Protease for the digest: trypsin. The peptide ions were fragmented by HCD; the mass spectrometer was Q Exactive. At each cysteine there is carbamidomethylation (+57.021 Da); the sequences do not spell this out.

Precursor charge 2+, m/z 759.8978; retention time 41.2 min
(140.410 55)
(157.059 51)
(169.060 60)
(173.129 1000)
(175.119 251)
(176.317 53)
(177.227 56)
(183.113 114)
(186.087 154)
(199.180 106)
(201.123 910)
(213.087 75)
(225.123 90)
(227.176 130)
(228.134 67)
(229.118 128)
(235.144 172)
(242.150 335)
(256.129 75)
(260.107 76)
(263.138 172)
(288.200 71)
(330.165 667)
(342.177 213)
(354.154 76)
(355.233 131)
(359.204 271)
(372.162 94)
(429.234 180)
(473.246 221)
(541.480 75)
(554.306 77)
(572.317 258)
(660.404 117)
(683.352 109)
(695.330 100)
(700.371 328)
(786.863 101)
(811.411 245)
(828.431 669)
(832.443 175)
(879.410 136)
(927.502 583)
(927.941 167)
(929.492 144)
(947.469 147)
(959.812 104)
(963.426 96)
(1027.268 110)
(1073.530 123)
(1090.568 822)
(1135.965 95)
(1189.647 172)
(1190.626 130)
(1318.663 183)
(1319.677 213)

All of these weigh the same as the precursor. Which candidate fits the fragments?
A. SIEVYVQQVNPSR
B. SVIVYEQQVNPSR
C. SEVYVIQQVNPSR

SIEVYVQQVNPSR, listed as A. Matched b and y ions stand at 14 for A, 7 for B and 7 for C.

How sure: 0.99
Peak identities: {"173.13": "a2", "175.12": "y1", "183.11": "b2-H2O", "201.12": "b2", "228.13": "VQ internal", "229.12": "EV internal", "235.14": "VY-CO internal", "263.14": "VY internal", "330.17": "b3", "342.18": "y3-NH3", "359.20": "y3", "429.23": "b4", "473.25": "y4", "554.31": "y5-H2O", "572.32": "y5", "683.35": "y6-NH3", "700.37": "y6", "811.41": "y7-NH3", "828.43": "y7", "927.50": "y8", "947.47": "b8", "1073.53": "y9-NH3", "1090.57": "y9", "1189.65": "y10", "1318.66": "y11", "1319.68": "y11+i"}